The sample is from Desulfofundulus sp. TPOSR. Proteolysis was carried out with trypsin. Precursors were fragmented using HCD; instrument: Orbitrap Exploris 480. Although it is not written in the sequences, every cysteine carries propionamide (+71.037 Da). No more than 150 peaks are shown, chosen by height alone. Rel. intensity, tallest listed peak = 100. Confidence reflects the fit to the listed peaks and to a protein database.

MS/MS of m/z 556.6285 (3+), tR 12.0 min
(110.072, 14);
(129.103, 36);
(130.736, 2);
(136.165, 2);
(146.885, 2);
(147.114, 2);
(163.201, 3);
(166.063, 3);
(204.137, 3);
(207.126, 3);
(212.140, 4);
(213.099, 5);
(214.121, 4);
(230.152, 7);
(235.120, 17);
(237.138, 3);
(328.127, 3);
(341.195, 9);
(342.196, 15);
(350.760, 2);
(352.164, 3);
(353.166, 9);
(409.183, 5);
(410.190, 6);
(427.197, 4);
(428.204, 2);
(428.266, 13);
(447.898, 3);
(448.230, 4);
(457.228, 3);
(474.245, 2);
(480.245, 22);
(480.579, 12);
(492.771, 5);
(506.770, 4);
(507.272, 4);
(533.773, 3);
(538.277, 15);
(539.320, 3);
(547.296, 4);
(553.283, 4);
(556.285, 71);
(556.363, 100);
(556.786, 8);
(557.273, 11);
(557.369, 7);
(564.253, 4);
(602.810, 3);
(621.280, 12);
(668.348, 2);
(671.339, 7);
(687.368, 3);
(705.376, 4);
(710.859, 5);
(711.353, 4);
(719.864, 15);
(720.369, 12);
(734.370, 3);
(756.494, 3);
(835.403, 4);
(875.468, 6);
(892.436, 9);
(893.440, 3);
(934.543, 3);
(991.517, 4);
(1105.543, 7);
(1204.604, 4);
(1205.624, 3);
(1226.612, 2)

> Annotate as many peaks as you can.
213.099: y2 +HG
328.127: y3 +D
427.197: y4 +V
564.253: y5 +H
621.280: y6 +G
734.370: y7 +I
835.403: y8 +T
892.436: y9 +G
991.517: y10 +V
1105.543: y11 +N
553.283: y11^2
1204.604: y12 +V
602.810: y12^2
671.339: y13^2 +H
447.898: y13^3
719.864: y14^2 +P
480.245: y14^3
230.152: b2 +TK
409.183: y4-H2O
710.859: y14-H2O^2
212.140: b2-H2O
352.164: HVD internal
448.230: PHVN internal
110.072: H immonium
480.579: y14^3 M+1
720.369: y14^2 M+1
893.440: y9 M+1

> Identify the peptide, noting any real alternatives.
TKPHVNVGTIGHVDHG (confidence 99%)